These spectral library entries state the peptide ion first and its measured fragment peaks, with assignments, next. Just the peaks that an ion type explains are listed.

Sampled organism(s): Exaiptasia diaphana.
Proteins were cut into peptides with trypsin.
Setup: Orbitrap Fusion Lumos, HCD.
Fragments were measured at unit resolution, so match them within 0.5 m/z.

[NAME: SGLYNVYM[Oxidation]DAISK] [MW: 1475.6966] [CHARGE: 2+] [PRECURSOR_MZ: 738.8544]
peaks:
1219.63 [159] [y10] 1057.53 [199] [y9 13C] 1056.55 [343] [y9] 942.51 [285] [y8] 844.39 [321] [y7 13C]
843.44 [653] [y7] 779.46 [388] [b7-H2O] 680.43 [225] [y6] 617.41 [158] [b6-NH3] 616.42 [141] [b6-H2O]
610.53 [150] [y10++] 533.40 [195] [y5] 518.32 [280] [b5-NH3] 507.35 [146] [a5] 418.26 [163] [y4]
347.24 [156] [y3] 258.18 [520] [b3] 240.17 [170] [b3-H2O] 234.16 [270] [y2] 230.16 [138] [a3]
147.10 [229] [y1] 136.11 [999] [immonium Y] 129.10 [563] [y1-H2O]
Conf.: almost certain

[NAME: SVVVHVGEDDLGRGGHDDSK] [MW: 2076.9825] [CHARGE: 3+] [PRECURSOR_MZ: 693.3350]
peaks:
1041.57 [167] [y10] 946.70 [290] [y18++] 928.55 [115] [y9] 922.84 [147] [b18++] 897.17 [424] [y17++]
847.59 [999] [y16++] 779.13 [786] [y15++] 729.57 [798] [y14++] 715.27 [121] [y7] 673.50 [102] [b13-H2O++]
636.39 [125] [y12++] 631.46 [221] [y18+++] 621.40 [214] [b6] 598.58 [185] [y17+++] 565.59 [697] [y16+++]
522.42 [323] [b5] 521.43 [300] [y10++] 512.40 [111] [y10-H2O++] 464.38 [114] [y4] 349.21 [182] [y3]
286.21 [649] [b3] 234.19 [472] [y2] 187.17 [712] [b2] 175.16 [122] [y3++] 159.14 [536] [a2]
147.14 [191] [y1] 129.17 [431] [y1-H2O] 110.23 [114] [immonium H]
Conf.: almost certain